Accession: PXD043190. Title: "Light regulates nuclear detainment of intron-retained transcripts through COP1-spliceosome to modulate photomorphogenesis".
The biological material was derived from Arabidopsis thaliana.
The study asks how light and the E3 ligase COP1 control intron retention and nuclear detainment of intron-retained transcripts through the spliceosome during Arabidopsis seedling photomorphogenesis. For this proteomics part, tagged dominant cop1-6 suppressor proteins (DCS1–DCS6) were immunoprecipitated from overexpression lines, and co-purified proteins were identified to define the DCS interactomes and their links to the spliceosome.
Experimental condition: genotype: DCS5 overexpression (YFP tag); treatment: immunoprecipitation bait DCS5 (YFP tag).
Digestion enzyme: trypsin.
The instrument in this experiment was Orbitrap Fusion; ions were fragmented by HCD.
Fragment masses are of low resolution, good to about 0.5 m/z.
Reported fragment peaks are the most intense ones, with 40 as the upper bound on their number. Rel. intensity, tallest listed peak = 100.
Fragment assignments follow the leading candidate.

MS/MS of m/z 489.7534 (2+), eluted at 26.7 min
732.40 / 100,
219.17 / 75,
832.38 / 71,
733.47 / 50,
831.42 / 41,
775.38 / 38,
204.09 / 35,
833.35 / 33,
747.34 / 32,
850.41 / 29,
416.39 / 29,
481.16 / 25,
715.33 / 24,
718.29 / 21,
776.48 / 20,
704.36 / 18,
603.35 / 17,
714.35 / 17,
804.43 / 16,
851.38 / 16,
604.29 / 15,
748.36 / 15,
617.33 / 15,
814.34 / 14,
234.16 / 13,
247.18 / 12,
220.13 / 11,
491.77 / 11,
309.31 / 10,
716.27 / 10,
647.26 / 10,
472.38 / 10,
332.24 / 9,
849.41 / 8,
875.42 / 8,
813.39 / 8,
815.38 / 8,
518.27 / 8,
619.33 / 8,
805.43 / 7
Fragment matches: y2 +GK 204.09, y4 +GA 332.24, y6 +RE 617.33, y6²⁺ 309.31, y7 +D 732.40, y8 +V 831.42, y8²⁺ 416.39, b2 +FV 247.18, b4 +DR 518.27, b5 +E 647.26, b6 +G 704.36, b7 +A 775.38, b8 +G 832.38, y7-H2O 714.35, y7-NH3 715.33, y8-H2O 813.39, b8-H2O 814.34, a2 219.17, a5 619.33, a8 804.43, y7-NH3 iso1 716.27, y7 iso1 733.47, b7 iso1 776.48, b8 iso1 833.35
Proposed sequence: FVDREGAGK
Match probability: 0.99
Intensity explained: 73%; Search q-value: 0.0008; Order taken from the database: none